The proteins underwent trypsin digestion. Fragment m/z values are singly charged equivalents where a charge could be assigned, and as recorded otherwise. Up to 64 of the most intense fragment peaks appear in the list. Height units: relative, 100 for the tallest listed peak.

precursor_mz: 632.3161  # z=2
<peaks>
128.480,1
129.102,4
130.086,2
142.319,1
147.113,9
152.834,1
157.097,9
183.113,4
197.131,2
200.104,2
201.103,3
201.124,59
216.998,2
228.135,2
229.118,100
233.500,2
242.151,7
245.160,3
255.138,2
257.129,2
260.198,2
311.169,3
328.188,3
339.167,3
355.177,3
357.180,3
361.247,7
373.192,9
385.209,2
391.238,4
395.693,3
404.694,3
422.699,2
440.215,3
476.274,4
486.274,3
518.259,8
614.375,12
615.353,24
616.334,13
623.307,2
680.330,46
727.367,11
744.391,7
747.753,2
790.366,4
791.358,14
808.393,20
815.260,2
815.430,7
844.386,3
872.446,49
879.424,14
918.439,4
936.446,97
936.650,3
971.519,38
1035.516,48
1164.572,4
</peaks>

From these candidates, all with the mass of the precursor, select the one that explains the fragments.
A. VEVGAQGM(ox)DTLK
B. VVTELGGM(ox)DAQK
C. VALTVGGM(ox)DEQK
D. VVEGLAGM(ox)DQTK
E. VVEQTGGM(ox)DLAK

Pick A, VEVGAQGM(ox)DTLK. b and y ions that find a matching peak: 16 for A, 3 for B, 2 for C, 7 for D and 6 for E.

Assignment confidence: 99%
Explained peaks: 229.118 -> b2; 936.446 -> y9; 201.124 -> a2; 872.446 -> y9-CH4SO; 1035.516 -> y10; 680.330 -> y6; 971.519 -> y10-CH4SO; 808.393 -> y7; 791.358 -> y7-NH3; 879.424 -> y8; 616.334 -> y6-CH4SO; 147.113 -> y1; 157.097 -> VG internal; 518.259 -> y10^2; 744.391 -> y7-CH4SO; 361.247 -> y3; 815.430 -> y8-CH4SO; 129.102 -> y1-H2O; 476.274 -> y4; 918.439 -> y9-H2O; 328.188 -> b3; 395.693 -> y7-H2O^2; 404.694 -> y7^2; 357.180 -> EVGA internal; 440.215 -> y8^2; 260.198 -> y2; 623.307 -> y5; 228.135 -> VGA internal; 385.209 -> b4; 200.104 -> AQ internal; 130.086 -> y1-NH3